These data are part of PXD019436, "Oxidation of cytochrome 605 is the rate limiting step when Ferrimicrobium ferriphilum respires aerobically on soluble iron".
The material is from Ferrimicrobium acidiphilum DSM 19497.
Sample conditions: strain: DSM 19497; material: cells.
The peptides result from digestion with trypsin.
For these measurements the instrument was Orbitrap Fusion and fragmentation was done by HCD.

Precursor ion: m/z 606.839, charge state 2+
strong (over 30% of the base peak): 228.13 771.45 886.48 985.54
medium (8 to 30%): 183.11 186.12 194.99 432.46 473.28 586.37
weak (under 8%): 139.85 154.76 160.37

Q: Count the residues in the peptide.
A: Peptide length = 11 residues.

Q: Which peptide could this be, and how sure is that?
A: LNVDNALQVAR - very strong

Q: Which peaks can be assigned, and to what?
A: {"y4+": 473.28, "y5+": 586.37, "y7+": 771.45, "y8+": 886.48, "y9+": 985.54, "b2+": 228.13}